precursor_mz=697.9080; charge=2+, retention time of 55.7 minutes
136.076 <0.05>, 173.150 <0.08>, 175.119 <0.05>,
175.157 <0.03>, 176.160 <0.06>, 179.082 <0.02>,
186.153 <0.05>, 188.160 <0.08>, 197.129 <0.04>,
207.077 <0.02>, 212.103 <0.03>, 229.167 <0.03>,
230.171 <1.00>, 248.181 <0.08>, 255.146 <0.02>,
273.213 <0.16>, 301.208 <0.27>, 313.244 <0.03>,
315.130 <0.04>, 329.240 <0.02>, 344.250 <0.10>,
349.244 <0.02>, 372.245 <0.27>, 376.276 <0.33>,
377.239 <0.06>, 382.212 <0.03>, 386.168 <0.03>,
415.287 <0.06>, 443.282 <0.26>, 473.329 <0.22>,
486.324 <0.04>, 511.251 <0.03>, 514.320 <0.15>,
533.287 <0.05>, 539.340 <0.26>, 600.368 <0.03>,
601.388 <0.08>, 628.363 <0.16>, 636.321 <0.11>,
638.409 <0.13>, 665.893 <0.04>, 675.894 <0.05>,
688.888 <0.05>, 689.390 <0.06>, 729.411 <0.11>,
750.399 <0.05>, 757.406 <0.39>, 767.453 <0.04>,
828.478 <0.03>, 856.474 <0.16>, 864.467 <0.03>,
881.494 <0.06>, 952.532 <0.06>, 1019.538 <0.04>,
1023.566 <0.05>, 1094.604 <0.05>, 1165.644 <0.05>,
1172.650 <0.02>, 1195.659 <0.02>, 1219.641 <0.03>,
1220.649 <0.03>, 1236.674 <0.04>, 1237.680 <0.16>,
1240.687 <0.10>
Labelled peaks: 230.171 tag ion, 757.406 b6, 376.276 y1, 372.245 b2, 301.208 b1, 539.340 y2, 443.282 b3, 273.213 a1, 628.363 b5, 856.474 b7, 514.320 b4, 638.409 y3, 729.411 a6, 344.250 a2, 415.287 a3, 689.390 precursor-NH3 2+, 881.494 y5, 952.532 y6, 1094.604 y8, 1023.566 y7, 136.076 Imm-Y, 1019.538 b8, 767.453 y4, 315.130 int(ANE), 486.324 a4, 386.168 int(AANE), 864.467 y5-NH3, 828.478 a7, 600.368 a5
Assignment: [TMT6plex]-AAAANEVYK[TMT6plex] (confidence 99%)
Elemental formula: C57[13C]8H105N13[15N]2O18
Monoisotopic mass: 1393.7971 Da
Precursor mass error: +3.1 ppm
Share of listed intensity explained: 70%
Backbone bonds with an ion: 8 of 8
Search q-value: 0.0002
Taxon: Mus musculus
Precursor neutral mass: 1393.801 Da
Specificity: one end was not made by the enzyme
Stretches of unproven order: none

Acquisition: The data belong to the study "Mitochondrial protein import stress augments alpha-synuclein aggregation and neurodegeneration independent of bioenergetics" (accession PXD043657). Organism(s): Mus musculus. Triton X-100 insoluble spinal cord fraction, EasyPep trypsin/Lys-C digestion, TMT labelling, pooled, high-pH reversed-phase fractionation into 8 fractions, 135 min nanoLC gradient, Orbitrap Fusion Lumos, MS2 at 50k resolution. Conditions of this sample: material: spinal cord, Triton X-100 insoluble fraction; extract: 0.5% Triton X-100 insoluble fraction. The peptides come from proteins digested with trypsin. MS instrument: Orbitrap Fusion Lumos.